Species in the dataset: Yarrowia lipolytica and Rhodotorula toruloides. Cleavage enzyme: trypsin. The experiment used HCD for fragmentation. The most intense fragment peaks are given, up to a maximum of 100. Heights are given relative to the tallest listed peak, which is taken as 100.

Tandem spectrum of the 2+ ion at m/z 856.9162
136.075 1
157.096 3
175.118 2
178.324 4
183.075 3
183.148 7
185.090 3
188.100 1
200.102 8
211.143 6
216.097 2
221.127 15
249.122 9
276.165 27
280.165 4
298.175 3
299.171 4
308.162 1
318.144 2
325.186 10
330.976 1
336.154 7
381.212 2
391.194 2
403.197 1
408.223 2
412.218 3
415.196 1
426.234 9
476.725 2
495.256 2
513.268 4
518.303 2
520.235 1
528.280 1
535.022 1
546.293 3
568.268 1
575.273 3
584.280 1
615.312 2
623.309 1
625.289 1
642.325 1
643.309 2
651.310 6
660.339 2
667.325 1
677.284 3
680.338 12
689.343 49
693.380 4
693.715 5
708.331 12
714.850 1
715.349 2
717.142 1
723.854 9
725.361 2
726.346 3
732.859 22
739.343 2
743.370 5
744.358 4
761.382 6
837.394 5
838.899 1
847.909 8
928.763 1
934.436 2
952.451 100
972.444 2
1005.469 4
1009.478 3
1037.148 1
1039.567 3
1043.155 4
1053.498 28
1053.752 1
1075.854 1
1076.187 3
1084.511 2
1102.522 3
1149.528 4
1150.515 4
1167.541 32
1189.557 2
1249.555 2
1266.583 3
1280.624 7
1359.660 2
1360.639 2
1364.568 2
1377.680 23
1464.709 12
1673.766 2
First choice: TFSPLNTPFGPYDTR - high, 99%
Molecular formula: C79H113N19O24
Monoisotopic mass: 1711.8206 Da
Precursor mass error: -1.6 ppm
Bond coverage: 11 of 14
Precursor neutral mass: 1711.818 Da
Termini: one end was not made by the enzyme
Order taken from the database: T1-F2, P8-F9, P11-Y12
Peak annotations: 175.118 -> y1, 276.165 -> y2, 391.194 -> y3, 651.310 -> y5, 708.331 -> y6, 952.451 -> y8, 476.725 -> y8 2+, 1053.498 -> y9, 1167.541 -> y10, 584.280 -> y10 2+, 1280.624 -> y11, 1377.680 -> y12, 689.343 -> y12 2+, 1464.709 -> y13, 732.859 -> y13 2+, 249.122 -> b2, 336.154 -> b3, 546.293 -> b5, 660.339 -> b6, 761.382 -> b7, 837.394 -> y7-H2O, 934.436 -> y8-H2O, 1149.528 -> y10-H2O, 1150.515 -> y10-NH3, 575.273 -> y10-H2O 2+, 1359.660 -> y12-H2O, 680.338 -> y12-H2O 2+, 723.854 -> y13-H2O 2+, 318.144 -> b3-H2O, 415.196 -> b4-H2O, 528.280 -> b5-H2O, 642.325 -> b6-H2O, 643.309 -> b6-NH3, 743.370 -> b7-H2O, 744.358 -> b7-NH3, 221.127 -> a2, 308.162 -> a3, 847.909 -> parent-H2O 2+, 157.096 -> internal SP-CO, 183.148 -> internal PL-CO, 185.090 -> internal SP, 211.143 -> internal PL, 216.097 -> internal NT, 280.165 -> internal SPL-H2O, 298.175 -> internal SPL, 325.186 -> internal PLN, 403.197 -> internal TPFG, 412.218 -> internal SPLN, 426.234 -> internal PLNT, 136.075 -> imm. Y